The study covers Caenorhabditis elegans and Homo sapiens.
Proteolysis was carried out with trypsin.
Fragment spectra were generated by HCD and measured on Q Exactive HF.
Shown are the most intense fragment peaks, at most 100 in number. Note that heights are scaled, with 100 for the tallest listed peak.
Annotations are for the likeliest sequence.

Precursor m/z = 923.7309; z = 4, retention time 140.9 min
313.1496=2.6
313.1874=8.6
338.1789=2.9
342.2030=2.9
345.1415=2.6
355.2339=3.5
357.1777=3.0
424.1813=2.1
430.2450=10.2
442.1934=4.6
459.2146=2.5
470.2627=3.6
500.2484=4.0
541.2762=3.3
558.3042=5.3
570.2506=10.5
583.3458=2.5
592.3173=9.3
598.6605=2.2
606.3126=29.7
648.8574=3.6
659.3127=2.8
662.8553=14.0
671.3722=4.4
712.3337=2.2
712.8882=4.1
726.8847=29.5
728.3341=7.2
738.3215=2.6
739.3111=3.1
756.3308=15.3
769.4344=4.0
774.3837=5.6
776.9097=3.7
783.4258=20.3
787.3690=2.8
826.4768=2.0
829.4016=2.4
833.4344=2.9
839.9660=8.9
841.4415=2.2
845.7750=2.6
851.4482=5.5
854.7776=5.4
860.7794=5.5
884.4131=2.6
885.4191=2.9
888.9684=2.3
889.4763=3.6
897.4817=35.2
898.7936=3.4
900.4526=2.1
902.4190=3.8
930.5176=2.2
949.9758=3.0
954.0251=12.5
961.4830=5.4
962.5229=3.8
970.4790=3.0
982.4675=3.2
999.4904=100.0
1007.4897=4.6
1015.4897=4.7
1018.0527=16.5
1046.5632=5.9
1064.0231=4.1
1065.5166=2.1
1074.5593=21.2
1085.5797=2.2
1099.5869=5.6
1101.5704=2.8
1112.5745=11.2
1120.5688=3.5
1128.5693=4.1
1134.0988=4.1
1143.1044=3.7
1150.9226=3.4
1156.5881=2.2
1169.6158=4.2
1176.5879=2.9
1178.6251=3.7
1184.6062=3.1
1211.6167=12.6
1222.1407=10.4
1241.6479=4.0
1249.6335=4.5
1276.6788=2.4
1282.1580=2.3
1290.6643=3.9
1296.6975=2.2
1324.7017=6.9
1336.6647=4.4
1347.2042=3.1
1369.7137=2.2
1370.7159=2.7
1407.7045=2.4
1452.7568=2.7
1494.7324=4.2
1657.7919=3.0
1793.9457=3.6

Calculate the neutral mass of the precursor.
3690.894 Da. Working: subtract the proton mass 1.00728 from the m/z, then multiply by 4.

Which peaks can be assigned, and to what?
430.2450 y3, 558.3042 y4, 774.3837 y6, 999.4904 y8, 500.2484 y8(2+), 1112.5745 y9, 1249.6335 y10, 1336.6647 y11, 1407.7045 y12, 1494.7324 y13, 1657.7919 y14, 829.4016 y14(2+), 949.9758 y16(2+), 1007.4897 y17(2+), 1064.0231 y18(2+), 1120.5688 y19(2+), 1184.6062 y20(2+), 1150.9226 y29(3+), 313.1874 b3, 961.4830 b8, 1074.5593 b9, 1211.6167 b10, 606.3126 b10(2+), 1324.7017 b11, 662.8553 b11(2+), 1452.7568 b12, 726.8847 b12(2+), 783.4258 b13(2+), 839.9660 b14(2+), 1793.9457 b15, 897.4817 b15(2+), 598.6605 b15(3+), 954.0251 b16(2+), 1018.0527 b17(2+), 1099.5869 b18(2+), 1143.1044 b19(2+), 1178.6251 b20(2+), 1222.1407 b21(2+), 1290.6643 b22(2+), 860.7794 b22(3+), 1347.2042 b23(2+), 541.2762 y4-NH3, 885.4191 y7-NH3, 982.4675 y8-NH3, 888.9684 b15-NH3(2+), 1134.0988 b19-H2O(2+), 1169.6158 b20-H2O(2+), 1282.1580 b22-NH3(2+), 1046.5632 a9, 313.1496 internal PQS, 342.2030 internal LID, 345.1415 internal QSE, 355.2339 internal LQL, 357.1777 internal DIQ, 442.1934 internal PQSE, 470.2627 internal QLID, 570.2506 internal PQSEQ, 756.3308 internal PQSEQW, 889.4763 b15-NH3(2+) iso1

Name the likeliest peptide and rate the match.
LQAVDDRYIHLQLIDIQYSASHIPQSEQWPK, very high, 99%

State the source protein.
Vitellogenin-3 (vit-3, Q9N4J2, Caenorhabditis elegans), residues 60 to 90; it is shared, with other genes numbering 1.

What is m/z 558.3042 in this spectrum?
You are looking at y4 at m/z 558.3042, which corresponds to the last 4 residues (QWPK), charge 1+.

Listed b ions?
b3, b8, b9, b10, b11, b12, b13, b14, b15, b16, b17, b18, b19, b20, b21, b22 and b23.